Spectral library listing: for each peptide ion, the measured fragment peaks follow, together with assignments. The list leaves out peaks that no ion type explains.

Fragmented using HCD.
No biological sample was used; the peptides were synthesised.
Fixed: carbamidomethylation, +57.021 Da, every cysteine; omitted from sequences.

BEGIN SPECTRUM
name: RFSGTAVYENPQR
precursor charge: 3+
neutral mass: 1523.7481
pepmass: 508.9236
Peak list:
(112.087,19) [imm. R-NH3]; (136.076,964) [imm. Y]; (141.066,27) [int GT-H2O]; (143.118,22) [int AV-CO]; (157.109,25) [y1-H2O]; (158.093,22) [y1-NH3]
(159.077,22) [int GT]; (171.113,27) [int AV]; (175.119,235) [y1]; (198.123,13) [int PQ-CO]; (200.619,76) [y3^2]; (226.083,33) [int EN-H2O]
(226.119,94) [int PQ]; (235.144,56) [int VY-CO]; (244.093,21) [int EN]; (263.139,17) [int VY]; (265.118,142) [int YE-CO]; (266.141,40) [b5-H2O^2]
(286.151,54) [y2-NH3]; (293.113,106) [int YE]; (301.656,35) [b6-H2O^2]; (303.178,53) [y2]; (382.220,32) [y3-H2O]; (383.204,236) [y3-NH3]
(391.207,22) [b3]; (400.231,559) [y3]; (407.157,30) [int YEN]; (448.230,53) [b4]; (496.264,16) [y4-H2O]; (497.247,151) [y4-NH3]
(514.274,596) [y4]; (521.286,66) [a5]; (531.268,242) [b5-H2O]; (549.279,235) [b5]; (592.321,570) [a6]; (602.306,35) [b6-H2O]
(603.292,38) [b6-NH3]; (620.316,1000) [b6]; (625.306,96) [y5-H2O]; (626.296,73) [y5-NH3]; (643.317,524) [y5]; (691.390,565) [a7]
(719.384,513) [b7]; (788.371,15) [y6-H2O]; (806.380,603) [y6]; (854.453,90) [a8]; (882.449,74) [b8]; (905.449,62) [y7]
(983.496,30) [a9]; (1011.490,34) [b9]
END SPECTRUM
Confidence in the match: 0.99

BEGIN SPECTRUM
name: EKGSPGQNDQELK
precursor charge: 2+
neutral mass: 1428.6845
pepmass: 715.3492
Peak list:
(101.071,22) [imm. Q]; (102.055,60) [a1]; (129.102,1000) [y1-H2O]; (130.086,152) [y1-NH3]; (147.113,254) [y1]; (240.134,435) [b2-H2O]
(242.185,41) [y2-H2O]; (255.146,37) [int KGS-H2O]; (258.109,54) [int QE]; (258.144,84) [b2]; (260.196,284) [y2]; (273.155,42) [int KGS]
(283.140,218) [int PGQ]; (297.157,51) [b3-H2O]; (315.166,80) [b3]; (358.137,38) [int QND]; (373.138,39) [int DQE]; (384.188,167) [b4-H2O]
(389.242,83) [y3]; (397.185,82) [int PGQN]; (402.199,110) [b4]; (487.177,83) [int NDQE]; (499.292,54) [y4-H2O]; (500.270,122) [y4-NH3]
(512.211,306) [int PGQND]; (514.751,102) [y9^2]; (517.299,120) [y4]; (632.325,96) [y5]; (640.267,76) [int PGQNDQ]; (666.320,56) [b7-H2O]
(706.841,47) [precursor-NH3^2]; (746.368,119) [y6]; (874.419,41) [y7]; (931.437,160) [y8]; (1010.484,81) [y9-H2O]; (1011.478,115) [y9-NH3]
(1028.502,684) [y9]; (1041.460,53) [b10]; (1115.532,43) [y10]; (1116.529,47) [y10 M+1]; (1154.547,57) [y11-H2O]; (1170.495,59) [b11]
(1172.554,199) [y11]
END SPECTRUM
Confidence in the match: 0.99

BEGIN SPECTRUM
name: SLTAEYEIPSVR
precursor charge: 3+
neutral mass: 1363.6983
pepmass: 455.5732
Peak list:
(102.055,42) [imm. E]; (136.075,76) [imm. Y]; (145.096,22) [int TA-CO]; (173.092,49) [int TA]; (173.128,222) [a2]; (175.119,80) [y1]
(201.123,127) [b2]; (220.634,90) [y4-H2O^2]; (229.639,78) [y4^2]; (284.161,40) [b3-H2O]; (286.180,56) [y5^2]; (293.113,38) [int EY]
(302.134,61) [int TAE]; (302.172,31) [b3]; (343.208,76) [y3-H2O]; (355.197,33) [b4-H2O]; (440.262,139) [y4-H2O]; (458.272,1000) [y4]
(484.240,98) [b5-H2O]; (493.195,22) [int AEYE]; (502.251,60) [b5]; (571.357,114) [y5]; (647.305,60) [b6-H2O]; (665.314,64) [b6]
(700.399,33) [y6]; (776.345,149) [b7-H2O]; (794.355,162) [b7]; (863.459,44) [y7]; (992.509,47) [y8]
END SPECTRUM
Confidence in the match: 0.99